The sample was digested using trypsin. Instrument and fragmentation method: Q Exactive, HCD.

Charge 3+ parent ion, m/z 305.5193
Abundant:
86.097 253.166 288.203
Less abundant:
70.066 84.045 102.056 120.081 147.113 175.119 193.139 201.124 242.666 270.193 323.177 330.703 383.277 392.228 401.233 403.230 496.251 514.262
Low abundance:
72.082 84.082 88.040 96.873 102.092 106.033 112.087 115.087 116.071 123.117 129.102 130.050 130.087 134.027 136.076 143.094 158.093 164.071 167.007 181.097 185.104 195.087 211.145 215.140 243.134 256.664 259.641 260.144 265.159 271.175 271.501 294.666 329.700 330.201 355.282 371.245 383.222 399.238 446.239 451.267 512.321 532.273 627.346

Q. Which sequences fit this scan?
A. LRLEDIR - 99%

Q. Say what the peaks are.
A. y1 175.119 | y2 288.203 | y3 403.230 | y4 532.273 | y6(2+) 401.233 | b2 270.193 | b3 383.277 | b4 512.321 | b4(2+) 256.664 | b5 627.346 | y1-NH3 158.093 | y2-NH3 271.175 | y4-H2O 514.262 | y6-H2O(2+) 392.228 | b2-NH3 253.166 | a3 355.282 | LE-CO internal 215.140 | LE internal 243.134 | RLE internal 399.238 | imm E-H2O 84.045 | imm L/I 86.097 | imm D 88.040 | imm E 102.056 | imm R-NH3 112.087

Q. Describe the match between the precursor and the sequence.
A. Theoretical m/z = 305.5188, thus error = +1.7 ppm.

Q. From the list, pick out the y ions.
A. y1, y2, y3, y4 and y6.